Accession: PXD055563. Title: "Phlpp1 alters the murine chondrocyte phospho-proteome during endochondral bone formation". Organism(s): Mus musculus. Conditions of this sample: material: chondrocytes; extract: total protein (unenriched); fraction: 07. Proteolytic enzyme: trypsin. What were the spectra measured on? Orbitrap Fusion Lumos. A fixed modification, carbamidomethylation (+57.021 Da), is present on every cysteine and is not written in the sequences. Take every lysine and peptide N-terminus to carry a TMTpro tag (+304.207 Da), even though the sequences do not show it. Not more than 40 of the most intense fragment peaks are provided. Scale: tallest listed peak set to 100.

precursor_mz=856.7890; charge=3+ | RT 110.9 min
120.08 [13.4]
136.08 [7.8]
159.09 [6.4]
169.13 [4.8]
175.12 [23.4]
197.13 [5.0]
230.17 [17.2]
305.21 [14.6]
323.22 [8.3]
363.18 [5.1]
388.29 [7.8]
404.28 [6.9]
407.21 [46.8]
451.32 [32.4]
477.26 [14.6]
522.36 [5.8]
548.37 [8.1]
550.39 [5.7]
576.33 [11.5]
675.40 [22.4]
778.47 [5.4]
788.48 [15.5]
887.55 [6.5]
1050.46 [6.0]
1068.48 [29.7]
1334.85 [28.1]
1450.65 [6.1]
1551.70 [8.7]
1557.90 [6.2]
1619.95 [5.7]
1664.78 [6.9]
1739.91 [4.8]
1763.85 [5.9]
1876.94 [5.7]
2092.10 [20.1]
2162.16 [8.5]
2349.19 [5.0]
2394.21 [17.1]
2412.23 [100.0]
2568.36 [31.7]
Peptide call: GDVVIVLTGWRPGSGFTN[+0.9840]TMR
Probability: 0.90
Precursor error: -1.5 ppm | Bond coverage: 8 of 20 | Protein match: Pyruvate kinase PKM (Pkm, P52480) | Position in protein: 506-526 | Taxon: Mus musculus | Order not shown by the fragments: G1-D2, L7-R11, P12-N18, T19-M20
Peak assignments: 120.08 (imm F), 159.09 (imm W), 175.12 (y1), 305.21 (intact tag), 407.21 (y3), 477.26 (b2), 576.33 (b3), 675.40 (b4), 788.48 (b5), 887.55 (b6), 1050.46 (y10-H2O), 1068.48 (y10), 1450.65 (y13-NH3), 1551.70 (y14-NH3), 1664.78 (y15-NH3), 1763.85 (y16-NH3), 1876.94 (y17-NH3), 2092.10 (y19), 2162.16 (b18), 2568.36 (parent)